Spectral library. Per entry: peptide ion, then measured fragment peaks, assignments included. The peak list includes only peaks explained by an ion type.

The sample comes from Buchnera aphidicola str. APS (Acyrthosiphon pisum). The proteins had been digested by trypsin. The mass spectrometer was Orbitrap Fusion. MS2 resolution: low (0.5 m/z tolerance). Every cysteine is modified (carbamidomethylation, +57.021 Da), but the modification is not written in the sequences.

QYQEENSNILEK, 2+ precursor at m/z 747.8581
129.10:50 y1-H2O+ / 136.00:24 Imm-Y / 147.16:32 y1+ / 258.19:51 y2-H2O+ / 264.12:44 a2+
274.16:27 b2-H2O+ / 275.18:30 b2-NH3+ / 276.13:39 y2+ / 292.20:24 b2+ / 389.27:43 y3+
403.20:63 b3-NH3+ / 531.32:16 b4-H2O+ / 616.45:17 y5+ / 703.50:27 y6+ / 739.20:100 precursor-H2O++
817.50:37 y7+ / 818.53:22 y7+ 13C / 946.58:33 y8+ / 947.57:18 y8+ 13C / 975.50:21 b8-H2O+
1075.67:33 y9+ / 1076.61:17 y9+ 13C / 1088.43:15 b9-H2O+
Certainty: 99%